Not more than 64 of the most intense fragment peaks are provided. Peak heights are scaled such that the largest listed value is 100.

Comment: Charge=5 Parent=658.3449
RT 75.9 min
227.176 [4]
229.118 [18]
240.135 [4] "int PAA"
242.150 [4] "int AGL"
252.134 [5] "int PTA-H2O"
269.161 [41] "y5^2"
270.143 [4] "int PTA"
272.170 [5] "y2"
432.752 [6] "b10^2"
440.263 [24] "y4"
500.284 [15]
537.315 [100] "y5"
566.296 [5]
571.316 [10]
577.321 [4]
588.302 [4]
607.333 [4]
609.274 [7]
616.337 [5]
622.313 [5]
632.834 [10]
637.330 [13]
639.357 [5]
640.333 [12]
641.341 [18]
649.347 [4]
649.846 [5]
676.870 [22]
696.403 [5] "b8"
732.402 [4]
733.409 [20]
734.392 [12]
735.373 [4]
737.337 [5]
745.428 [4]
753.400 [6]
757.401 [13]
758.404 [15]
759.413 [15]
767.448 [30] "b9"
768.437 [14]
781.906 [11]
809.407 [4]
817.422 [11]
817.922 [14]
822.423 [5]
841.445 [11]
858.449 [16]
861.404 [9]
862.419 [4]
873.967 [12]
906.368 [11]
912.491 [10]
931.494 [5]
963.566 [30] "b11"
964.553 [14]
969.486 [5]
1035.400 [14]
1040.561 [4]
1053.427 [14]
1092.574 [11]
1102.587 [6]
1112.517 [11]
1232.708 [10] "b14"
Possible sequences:
#1 KPAAGLSAAPVPTAPAAGAPLM[Oxidation]DFGNDFVPPAPR - 60%
Observed mass: 3286.688 Da

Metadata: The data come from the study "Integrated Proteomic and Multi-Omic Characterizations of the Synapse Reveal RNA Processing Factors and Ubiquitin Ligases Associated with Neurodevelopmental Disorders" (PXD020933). The study's record names Homo sapiens and Mus musculus. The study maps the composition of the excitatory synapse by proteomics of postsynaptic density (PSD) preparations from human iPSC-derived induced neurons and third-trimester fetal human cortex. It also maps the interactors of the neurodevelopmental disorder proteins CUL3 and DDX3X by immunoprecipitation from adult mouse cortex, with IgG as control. Experimental condition: strain: hiPSC-derived induced neurons; material: induced neurons; time: 3 weeks; extract: postsynaptic density fraction. Protease for the digest: trypsin. MS2 spectra: HCD, acquired on Q Exactive.